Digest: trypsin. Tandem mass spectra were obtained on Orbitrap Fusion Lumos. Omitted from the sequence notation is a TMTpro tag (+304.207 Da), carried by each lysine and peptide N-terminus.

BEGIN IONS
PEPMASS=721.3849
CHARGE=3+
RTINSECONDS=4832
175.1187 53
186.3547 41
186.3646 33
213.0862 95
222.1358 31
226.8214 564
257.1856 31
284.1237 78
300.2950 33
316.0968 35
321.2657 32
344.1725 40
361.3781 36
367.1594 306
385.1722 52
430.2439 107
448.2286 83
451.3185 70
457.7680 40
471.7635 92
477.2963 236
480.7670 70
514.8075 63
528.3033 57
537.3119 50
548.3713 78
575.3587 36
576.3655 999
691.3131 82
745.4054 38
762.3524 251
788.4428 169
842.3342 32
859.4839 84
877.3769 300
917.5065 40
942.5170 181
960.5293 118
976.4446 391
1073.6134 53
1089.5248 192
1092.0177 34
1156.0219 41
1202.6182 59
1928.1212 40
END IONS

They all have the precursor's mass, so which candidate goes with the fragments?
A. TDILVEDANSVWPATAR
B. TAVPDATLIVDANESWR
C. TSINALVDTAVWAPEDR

B fits best. For the b and y ions, the match counts are 1 for A, 14 for B and 1 for C.

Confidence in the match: 99%
Explained peaks:
mz,ion
175.1187,y1
213.0862,internal PD
284.1237,internal PDA
344.1725,y2-NH3
385.1722,internal PDAT
448.2286,y3
477.2963,b2
548.3713,a3
576.3655,b3
691.3131,y5
762.3524,y6
788.4428,b5
859.4839,b6
877.3769,y7
942.5170,b7-H2O
960.5293,b7
976.4446,y8
1073.6134,b8
1089.5248,y9
1202.6182,y10